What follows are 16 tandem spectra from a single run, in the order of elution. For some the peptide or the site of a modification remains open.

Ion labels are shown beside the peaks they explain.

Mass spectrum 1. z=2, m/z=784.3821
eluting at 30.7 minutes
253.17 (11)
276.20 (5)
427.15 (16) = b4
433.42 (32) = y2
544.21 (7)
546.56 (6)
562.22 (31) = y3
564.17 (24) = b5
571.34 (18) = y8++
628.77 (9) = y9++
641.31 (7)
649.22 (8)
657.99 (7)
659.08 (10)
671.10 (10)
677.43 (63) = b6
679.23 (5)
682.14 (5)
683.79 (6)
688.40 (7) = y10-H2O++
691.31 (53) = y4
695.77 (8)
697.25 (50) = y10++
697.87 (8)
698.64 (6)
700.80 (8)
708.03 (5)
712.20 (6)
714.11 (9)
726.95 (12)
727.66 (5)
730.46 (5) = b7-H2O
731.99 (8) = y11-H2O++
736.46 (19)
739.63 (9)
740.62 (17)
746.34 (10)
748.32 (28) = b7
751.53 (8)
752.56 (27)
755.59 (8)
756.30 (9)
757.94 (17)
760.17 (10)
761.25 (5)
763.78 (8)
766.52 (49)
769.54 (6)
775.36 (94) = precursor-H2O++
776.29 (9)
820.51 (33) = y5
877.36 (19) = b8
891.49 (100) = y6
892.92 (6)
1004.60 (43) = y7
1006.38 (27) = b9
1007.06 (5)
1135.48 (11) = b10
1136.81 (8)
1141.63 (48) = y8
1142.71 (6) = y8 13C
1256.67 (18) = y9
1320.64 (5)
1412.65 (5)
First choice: SSHDHLAEEEGK(tmt) - 99%
Modifications: a TMT 6/10/11-plex tag on K12
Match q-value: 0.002
Source protein: E3 ubiquitin-protein ligase HERC2 (PAPYR_6903, A0ABQ8UH86)
Location: 72-83
Protein's organism: Paratrimastix pyriformis

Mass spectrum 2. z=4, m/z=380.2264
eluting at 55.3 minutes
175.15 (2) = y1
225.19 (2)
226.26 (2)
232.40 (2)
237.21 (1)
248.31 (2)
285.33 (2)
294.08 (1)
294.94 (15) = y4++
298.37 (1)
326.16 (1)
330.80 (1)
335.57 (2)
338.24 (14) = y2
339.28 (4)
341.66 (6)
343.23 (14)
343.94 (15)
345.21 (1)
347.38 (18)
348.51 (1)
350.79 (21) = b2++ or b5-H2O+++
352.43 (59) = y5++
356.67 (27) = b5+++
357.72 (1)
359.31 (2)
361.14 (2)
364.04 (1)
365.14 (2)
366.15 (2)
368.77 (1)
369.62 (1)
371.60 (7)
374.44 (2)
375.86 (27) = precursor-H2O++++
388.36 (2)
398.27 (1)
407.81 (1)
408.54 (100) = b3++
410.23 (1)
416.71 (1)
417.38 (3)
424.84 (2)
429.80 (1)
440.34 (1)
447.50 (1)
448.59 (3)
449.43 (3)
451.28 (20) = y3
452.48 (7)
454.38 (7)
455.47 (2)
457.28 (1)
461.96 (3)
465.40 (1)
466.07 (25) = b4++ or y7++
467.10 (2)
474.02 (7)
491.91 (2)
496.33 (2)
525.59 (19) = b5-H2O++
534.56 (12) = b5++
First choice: (tmt)-K(tmt)LDN(deam)HLYR - 85%
Modifications: a TMT 6/10/11-plex tag on the N-terminus, a TMT 6/10/11-plex tag on K1 and deamidation on N4
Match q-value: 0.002
Source protein: Ribosomal protein L19 (PAPYR_10548, A0ABQ8U7J0)
Location: 2329-2336
Protein's organism: Paratrimastix pyriformis

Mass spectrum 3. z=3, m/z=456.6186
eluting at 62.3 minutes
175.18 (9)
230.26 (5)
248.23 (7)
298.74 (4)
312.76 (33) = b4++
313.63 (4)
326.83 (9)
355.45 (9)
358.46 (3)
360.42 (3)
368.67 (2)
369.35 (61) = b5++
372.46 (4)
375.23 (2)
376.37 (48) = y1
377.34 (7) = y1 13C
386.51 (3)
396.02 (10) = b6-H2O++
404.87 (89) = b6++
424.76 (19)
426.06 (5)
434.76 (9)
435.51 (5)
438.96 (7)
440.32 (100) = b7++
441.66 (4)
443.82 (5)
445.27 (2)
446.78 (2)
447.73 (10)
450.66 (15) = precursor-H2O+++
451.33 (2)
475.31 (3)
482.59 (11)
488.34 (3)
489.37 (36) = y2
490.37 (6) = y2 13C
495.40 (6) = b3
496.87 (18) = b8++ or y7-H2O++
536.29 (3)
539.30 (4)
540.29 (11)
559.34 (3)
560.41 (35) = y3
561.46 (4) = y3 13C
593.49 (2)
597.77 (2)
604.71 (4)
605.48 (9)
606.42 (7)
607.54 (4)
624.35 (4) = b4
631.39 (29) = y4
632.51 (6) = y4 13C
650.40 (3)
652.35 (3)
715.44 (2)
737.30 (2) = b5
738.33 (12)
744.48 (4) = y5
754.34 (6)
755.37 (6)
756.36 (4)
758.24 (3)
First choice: (tmt)-AGHELAAIK(tmt) - 99%
Modifications: a TMT 6/10/11-plex tag on the N-terminus and a TMT 6/10/11-plex tag on K9
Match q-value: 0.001
Source protein: Adenosine kinase (PAPYR_5694, A0ABQ8UGW6)
Location: 327-335
Protein's organism: Paratrimastix pyriformis
Specificity: one end was not made by the enzyme

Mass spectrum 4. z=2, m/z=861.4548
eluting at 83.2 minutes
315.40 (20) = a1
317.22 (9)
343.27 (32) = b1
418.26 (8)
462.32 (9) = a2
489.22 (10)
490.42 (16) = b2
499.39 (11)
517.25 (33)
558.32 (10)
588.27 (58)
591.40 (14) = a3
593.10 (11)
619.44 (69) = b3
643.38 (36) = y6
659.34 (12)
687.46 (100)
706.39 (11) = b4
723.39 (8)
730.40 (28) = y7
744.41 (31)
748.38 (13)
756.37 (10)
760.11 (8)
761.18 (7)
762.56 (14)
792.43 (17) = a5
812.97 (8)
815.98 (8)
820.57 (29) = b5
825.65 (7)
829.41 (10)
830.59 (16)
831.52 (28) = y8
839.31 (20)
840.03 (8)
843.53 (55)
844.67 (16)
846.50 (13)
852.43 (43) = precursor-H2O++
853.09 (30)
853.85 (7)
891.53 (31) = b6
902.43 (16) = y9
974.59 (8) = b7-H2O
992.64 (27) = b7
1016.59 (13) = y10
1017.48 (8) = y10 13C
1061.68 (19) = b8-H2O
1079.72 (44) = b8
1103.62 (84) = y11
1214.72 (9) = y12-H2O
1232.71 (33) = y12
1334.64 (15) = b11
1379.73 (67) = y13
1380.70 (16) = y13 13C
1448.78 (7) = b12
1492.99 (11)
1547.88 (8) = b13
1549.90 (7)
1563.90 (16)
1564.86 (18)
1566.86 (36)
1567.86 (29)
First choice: (tmt)-LFESNATSPSANVR - 99%
Modifications: a TMT 6/10/11-plex tag on the N-terminus
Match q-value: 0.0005
Source protein: Cullin-associated NEDD8-dissociated protein 1 (PAPYR_1660, A0ABQ8UUC3)
Location: 1040-1053
Protein's organism: Paratrimastix pyriformis
Specificity: one end was not made by the enzyme

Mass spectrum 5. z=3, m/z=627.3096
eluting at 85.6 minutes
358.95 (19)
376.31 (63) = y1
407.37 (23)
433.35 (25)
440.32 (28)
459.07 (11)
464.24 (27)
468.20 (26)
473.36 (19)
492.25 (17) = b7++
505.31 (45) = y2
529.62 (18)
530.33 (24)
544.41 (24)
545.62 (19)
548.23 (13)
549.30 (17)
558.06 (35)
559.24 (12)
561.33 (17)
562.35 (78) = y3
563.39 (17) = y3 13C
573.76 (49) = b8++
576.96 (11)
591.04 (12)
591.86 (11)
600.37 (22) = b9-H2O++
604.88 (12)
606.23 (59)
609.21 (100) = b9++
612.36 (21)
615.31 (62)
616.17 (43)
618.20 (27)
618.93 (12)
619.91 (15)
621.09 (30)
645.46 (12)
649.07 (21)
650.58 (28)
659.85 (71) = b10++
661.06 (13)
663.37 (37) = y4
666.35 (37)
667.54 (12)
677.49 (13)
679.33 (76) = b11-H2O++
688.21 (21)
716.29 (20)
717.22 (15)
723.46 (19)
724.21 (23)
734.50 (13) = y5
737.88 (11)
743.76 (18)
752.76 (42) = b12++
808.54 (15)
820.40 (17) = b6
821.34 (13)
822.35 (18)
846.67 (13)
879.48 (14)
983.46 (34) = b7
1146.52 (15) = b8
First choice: (tmt)-N(deam)GEGTMYYATGEK(tmt) - 75%

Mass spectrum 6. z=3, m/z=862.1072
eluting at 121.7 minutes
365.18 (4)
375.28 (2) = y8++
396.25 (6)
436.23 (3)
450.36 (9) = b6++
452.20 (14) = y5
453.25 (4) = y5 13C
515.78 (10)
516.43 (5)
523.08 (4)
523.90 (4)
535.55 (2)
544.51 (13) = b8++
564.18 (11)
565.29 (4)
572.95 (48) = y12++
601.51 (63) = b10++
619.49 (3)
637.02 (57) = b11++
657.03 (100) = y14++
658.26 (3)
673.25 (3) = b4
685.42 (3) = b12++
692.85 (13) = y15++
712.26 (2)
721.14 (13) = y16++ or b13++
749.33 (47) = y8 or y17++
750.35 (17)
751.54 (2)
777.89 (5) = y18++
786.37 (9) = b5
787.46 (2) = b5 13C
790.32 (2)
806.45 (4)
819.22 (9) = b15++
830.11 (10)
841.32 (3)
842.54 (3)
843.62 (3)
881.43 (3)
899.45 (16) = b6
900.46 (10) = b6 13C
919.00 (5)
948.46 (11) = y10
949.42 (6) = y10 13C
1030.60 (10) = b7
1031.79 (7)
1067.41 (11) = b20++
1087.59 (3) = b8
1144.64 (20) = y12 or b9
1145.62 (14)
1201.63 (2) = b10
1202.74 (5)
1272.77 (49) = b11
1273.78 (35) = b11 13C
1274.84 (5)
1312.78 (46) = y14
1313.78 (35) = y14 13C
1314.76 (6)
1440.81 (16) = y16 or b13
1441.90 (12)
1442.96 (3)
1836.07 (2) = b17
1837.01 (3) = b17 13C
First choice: (tmt)-NVDDLLMGGGAPAPVAQPEAPAHAG - 99%
Modifications: a TMT 6/10/11-plex tag on the N-terminus
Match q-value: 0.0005
Source protein: 60S acidic ribosomal protein P1 (PAPYR_11748, A0ABQ8U5K9)
Location: 55-79
Protein's organism: Paratrimastix pyriformis
Specificity: one end was not made by the enzyme

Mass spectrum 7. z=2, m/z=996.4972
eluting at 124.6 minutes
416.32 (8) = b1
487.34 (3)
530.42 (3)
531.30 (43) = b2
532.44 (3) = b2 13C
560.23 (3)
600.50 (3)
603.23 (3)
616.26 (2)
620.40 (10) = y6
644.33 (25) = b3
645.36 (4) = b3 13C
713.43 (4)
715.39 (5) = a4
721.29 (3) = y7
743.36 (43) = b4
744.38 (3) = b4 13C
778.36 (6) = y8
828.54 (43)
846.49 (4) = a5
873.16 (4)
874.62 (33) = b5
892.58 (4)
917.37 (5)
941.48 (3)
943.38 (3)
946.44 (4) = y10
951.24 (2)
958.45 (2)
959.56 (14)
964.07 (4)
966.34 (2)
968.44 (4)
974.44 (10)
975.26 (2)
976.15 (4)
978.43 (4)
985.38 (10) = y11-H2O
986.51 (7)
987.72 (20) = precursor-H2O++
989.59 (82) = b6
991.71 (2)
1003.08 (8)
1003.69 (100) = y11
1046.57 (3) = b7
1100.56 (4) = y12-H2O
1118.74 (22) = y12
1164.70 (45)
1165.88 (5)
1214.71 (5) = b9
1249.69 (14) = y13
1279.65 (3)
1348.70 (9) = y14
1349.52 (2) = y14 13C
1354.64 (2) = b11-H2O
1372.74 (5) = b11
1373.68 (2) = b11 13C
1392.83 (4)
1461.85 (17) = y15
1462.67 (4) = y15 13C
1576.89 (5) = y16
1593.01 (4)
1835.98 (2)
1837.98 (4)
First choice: (tmt)-WDIVMN(deam)GPAGTPYAGGR - 99%
Modifications: a TMT 6/10/11-plex tag on the N-terminus and deamidation on N6
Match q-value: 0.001
Source protein: Ubiquitin-conjugating enzyme e2 d e (PAPYR_8936, A0ABQ8UF62)
Location: 35-51
Protein's organism: Paratrimastix pyriformis

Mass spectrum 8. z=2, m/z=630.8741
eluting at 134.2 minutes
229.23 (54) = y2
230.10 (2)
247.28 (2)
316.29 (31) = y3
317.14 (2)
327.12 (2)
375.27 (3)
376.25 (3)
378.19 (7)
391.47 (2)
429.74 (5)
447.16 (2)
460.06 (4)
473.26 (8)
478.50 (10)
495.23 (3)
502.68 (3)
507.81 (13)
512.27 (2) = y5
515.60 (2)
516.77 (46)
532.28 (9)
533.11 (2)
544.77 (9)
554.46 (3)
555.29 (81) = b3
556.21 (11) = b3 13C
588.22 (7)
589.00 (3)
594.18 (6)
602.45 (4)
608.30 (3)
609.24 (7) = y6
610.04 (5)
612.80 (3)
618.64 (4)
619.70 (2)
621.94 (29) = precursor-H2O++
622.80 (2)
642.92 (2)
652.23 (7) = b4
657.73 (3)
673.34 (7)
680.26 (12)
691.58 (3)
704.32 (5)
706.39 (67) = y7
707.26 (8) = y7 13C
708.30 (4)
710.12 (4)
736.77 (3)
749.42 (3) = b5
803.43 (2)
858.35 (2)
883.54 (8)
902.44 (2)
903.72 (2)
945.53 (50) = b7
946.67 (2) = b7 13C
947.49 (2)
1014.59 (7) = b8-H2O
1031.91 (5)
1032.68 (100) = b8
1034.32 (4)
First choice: (tmt)-DPLPPPVSPL - 98%
Modifications: a TMT 6/10/11-plex tag on the N-terminus
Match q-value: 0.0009
Source protein: Uncharacterized protein (PAPYR_2234, A0ABQ8URQ0)
Location: 297-306
Protein's organism: Paratrimastix pyriformis
Specificity: one end was not made by the enzyme

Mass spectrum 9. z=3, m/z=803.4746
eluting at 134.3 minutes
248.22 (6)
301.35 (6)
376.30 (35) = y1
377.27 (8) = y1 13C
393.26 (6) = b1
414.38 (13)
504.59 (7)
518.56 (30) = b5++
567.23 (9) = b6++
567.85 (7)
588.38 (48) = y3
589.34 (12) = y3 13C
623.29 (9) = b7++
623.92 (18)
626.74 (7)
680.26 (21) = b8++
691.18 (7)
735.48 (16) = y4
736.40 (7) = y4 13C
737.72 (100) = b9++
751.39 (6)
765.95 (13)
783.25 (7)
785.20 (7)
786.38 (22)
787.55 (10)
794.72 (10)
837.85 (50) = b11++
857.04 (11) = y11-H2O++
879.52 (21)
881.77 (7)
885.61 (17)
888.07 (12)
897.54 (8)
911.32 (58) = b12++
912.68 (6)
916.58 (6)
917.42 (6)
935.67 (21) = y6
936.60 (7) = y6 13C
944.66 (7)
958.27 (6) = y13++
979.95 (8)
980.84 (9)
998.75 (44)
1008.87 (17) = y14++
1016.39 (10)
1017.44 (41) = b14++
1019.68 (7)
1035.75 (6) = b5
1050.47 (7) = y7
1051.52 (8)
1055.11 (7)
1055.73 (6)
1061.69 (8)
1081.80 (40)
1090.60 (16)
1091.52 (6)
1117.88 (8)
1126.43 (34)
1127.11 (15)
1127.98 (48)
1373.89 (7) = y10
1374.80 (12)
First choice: (tmt)-YTALK(tmt)PLLDQ(deam)AFPDK(tmt) - 95%
Modifications: a TMT 6/10/11-plex tag on the N-terminus, a TMT 6/10/11-plex tag on K5, deamidation on Q10 and a TMT 6/10/11-plex tag on K15
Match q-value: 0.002
Source protein: Methyltransferase type 11 domain-containing protein (PAPYR_6439, A0ABQ8UF84)
Location: 27-41
Protein's organism: Paratrimastix pyriformis

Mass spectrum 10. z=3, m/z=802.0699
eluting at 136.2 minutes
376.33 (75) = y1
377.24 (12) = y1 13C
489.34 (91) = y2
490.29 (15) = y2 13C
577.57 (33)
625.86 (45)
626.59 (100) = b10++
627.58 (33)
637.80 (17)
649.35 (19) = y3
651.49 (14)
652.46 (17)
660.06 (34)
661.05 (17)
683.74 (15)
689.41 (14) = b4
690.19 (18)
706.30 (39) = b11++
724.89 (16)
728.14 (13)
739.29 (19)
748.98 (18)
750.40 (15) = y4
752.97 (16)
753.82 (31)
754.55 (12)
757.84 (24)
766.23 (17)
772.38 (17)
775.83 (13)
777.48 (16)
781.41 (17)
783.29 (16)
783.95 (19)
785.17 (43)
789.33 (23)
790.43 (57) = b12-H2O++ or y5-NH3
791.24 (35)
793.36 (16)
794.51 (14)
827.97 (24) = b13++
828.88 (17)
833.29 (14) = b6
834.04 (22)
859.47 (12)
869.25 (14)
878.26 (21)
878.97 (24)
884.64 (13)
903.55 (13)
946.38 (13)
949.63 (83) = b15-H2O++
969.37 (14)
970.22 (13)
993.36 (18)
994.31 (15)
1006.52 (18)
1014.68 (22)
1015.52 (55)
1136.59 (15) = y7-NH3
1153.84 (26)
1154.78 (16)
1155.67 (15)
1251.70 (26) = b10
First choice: (tmt)-TVC(cam)VSGFGN(deam)VC(cam)WGTC(cam)LK(tmt) - 75%; or (tmt)-TVC(cam)VSGFGNVC(cam)WGTC(cam)LK(tmt) via the M+1 peak - 5%
The extra dalton could be deamidation or an isotope peak.

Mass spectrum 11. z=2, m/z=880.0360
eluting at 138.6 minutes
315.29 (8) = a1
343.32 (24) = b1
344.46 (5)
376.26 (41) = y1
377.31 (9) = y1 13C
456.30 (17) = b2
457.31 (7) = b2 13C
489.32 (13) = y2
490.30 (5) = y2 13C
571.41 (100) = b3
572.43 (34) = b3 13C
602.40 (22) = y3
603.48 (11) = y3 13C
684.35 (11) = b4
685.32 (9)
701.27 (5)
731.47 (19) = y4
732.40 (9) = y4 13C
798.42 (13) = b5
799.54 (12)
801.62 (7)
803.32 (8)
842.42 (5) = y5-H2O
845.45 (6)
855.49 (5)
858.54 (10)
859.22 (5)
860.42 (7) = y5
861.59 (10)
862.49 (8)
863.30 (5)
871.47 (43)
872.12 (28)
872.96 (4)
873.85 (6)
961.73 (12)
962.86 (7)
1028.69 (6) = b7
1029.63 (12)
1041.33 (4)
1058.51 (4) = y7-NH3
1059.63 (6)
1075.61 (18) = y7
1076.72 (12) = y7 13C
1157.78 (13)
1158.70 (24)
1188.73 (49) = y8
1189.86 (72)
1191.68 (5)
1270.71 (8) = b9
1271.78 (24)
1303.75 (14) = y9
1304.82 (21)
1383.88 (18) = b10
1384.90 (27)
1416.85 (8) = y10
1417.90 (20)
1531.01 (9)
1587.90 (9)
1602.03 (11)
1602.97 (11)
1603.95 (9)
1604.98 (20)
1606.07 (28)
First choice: (tmt)-LLDLNTEELIK(tmt) - 99%
Modifications: a TMT 6/10/11-plex tag on the N-terminus and a TMT 6/10/11-plex tag on K11
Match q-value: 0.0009
Source protein: 40S ribosomal protein S15-3 (PAPYR_5395, A0ABQ8UHZ8)
Location: 43-53
Protein's organism: Paratrimastix pyriformis
Specificity: one end was not made by the enzyme

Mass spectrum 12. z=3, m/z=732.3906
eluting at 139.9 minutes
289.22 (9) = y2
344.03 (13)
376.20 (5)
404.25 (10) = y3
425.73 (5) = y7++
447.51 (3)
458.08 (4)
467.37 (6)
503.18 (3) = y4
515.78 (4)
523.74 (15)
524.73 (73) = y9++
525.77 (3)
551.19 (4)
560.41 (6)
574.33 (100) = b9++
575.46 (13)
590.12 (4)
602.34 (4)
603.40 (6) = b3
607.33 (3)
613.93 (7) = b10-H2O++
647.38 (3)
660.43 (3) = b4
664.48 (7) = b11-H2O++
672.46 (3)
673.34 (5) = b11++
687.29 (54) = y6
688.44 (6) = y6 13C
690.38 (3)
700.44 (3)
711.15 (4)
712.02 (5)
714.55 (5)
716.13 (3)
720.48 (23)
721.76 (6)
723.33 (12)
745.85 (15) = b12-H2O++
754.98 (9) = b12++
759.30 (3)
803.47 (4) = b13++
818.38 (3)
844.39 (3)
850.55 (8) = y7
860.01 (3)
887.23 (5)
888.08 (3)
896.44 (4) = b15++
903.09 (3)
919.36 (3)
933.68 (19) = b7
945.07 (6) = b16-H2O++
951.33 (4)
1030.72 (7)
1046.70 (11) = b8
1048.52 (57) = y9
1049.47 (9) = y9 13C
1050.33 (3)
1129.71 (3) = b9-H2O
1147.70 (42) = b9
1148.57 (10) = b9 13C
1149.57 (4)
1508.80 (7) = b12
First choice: (tmt)-LFLGGTDLTPTYPSVN(deam)NR - 70%; or (tmt)-LFLGGTDLTPTYPSVNN(deam)R - 25%
These differ only in where the modification sits.
Source protein: Vacuolar protein sorting 26 (Vps26) (PAPYR_9105, A0ABQ8U997)
Location: 252-269
Protein's organism: Paratrimastix pyriformis

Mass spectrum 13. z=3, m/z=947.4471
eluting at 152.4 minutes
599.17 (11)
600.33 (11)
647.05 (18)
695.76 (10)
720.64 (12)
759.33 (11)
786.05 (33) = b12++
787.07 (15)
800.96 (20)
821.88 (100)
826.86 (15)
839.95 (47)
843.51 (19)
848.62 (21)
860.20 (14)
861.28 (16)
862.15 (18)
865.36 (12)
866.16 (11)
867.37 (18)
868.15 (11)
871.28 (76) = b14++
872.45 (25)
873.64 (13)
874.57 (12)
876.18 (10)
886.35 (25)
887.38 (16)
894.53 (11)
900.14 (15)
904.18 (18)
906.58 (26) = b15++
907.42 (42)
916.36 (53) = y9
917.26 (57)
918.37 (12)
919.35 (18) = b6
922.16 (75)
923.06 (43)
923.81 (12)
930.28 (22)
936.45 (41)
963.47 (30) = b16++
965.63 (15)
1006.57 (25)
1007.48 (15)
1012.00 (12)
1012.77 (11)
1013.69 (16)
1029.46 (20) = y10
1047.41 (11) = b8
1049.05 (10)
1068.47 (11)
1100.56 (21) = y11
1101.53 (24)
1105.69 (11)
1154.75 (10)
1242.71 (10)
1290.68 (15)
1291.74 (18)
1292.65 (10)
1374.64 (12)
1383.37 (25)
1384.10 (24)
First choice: (tmt)-EFVDAQGANMDYAVAIDPSGELNAN - 90%
Modifications: a TMT 6/10/11-plex tag on the N-terminus
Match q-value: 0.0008
Source protein: Thiol-disulfide oxidoreductase ResA (PAPYR_5178, A0ABQ8UI44)
Location: 78-102
Protein's organism: Paratrimastix pyriformis
Specificity: one end was not made by the enzyme

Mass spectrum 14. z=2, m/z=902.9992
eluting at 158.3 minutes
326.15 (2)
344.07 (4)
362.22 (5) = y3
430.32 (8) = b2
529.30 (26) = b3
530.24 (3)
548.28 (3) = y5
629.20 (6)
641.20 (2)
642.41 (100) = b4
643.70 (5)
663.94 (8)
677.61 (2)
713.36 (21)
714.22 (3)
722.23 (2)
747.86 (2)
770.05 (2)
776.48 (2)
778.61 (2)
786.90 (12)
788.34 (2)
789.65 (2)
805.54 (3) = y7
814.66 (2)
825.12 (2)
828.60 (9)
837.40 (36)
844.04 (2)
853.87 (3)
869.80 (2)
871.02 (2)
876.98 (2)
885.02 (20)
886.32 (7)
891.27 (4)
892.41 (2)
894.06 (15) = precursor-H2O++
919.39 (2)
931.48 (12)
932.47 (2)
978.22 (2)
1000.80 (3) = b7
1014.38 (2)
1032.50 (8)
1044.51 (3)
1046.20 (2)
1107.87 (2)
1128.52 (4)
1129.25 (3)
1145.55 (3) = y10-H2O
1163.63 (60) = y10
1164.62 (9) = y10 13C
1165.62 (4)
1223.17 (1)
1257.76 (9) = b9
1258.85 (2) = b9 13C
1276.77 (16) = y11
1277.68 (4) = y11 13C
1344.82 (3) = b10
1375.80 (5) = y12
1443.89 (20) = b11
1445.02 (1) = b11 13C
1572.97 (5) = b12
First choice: (tmt)-SIVLPFNQESVETI - 99%
Modifications: a TMT 6/10/11-plex tag on the N-terminus
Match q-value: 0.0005
Source protein: Uncharacterized protein (PAPYR_6373, A0ABQ8UFF5)
Location: 197-210
Protein's organism: Paratrimastix pyriformis
Specificity: one end was not made by the enzyme

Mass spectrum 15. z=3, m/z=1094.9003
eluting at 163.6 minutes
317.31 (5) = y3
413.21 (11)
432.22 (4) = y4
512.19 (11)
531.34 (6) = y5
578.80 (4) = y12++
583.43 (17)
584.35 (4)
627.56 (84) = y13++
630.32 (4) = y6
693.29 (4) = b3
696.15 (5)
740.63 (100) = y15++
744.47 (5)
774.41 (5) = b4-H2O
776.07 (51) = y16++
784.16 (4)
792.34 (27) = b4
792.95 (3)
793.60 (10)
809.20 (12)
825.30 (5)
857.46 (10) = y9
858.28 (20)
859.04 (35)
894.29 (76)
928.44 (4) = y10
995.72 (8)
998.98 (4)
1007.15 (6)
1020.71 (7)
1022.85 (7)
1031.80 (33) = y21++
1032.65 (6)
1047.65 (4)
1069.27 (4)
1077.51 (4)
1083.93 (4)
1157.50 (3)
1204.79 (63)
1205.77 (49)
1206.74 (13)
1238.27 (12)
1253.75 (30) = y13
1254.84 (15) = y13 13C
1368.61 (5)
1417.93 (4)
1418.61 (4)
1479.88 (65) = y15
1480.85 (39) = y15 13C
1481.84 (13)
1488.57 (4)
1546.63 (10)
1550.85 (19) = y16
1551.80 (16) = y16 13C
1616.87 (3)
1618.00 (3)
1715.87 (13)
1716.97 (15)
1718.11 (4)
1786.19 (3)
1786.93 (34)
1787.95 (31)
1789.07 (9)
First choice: (tmt)-YWNVPM(ox)ALPGEEVAPEPPMAGGLVVDAAR via the M+1 peak - 65%; or (tmt)-YWNVPMALPGEEVAPEPPM(ox)AGGLVVDAAR via the M+1 peak - 15%
These differ only in where the modification sits.
Source protein: tRNAHis guanylyltransferase (PAPYR_2326, A0ABQ8UR26)
Location: 293-321
Protein's organism: Paratrimastix pyriformis

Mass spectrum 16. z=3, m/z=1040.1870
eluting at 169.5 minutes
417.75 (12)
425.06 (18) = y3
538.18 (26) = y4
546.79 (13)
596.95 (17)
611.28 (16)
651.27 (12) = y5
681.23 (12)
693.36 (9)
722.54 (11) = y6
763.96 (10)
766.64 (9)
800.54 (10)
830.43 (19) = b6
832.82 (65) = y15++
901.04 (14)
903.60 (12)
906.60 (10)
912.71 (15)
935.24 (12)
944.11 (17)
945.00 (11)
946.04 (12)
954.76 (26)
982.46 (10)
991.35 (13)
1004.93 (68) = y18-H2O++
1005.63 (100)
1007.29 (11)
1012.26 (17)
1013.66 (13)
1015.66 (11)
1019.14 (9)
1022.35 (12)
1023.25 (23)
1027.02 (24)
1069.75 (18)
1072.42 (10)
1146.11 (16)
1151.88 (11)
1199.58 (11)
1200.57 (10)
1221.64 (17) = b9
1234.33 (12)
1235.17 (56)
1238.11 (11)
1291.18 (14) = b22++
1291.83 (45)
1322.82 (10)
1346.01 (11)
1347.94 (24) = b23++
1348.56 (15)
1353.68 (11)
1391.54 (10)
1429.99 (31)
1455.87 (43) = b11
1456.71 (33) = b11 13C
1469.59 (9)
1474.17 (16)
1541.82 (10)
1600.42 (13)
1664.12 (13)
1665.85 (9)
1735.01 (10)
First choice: (tmt)-GIPYGLDFEYAPDVDDTAEVAILYSR - 90%
Modifications: a TMT 6/10/11-plex tag on the N-terminus
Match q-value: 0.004
Source protein: Squalene-tetrahymanol cyclase (H3K1N9)
Location: 398-423
Protein's organism: Paratrimastix pyriformis
Specificity: one end was not made by the enzyme

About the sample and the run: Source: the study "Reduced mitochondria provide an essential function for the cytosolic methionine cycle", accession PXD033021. The sample was obtained from Paratrimastix pyriformis. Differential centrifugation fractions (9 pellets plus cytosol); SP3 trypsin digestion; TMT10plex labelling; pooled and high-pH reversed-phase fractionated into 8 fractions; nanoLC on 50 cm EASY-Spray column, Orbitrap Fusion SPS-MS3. Digestion enzyme: trypsin. MS/MS on Orbitrap Fusion, fragmentation by CID. Fragments were measured at unit resolution, so match them within 0.5 m/z.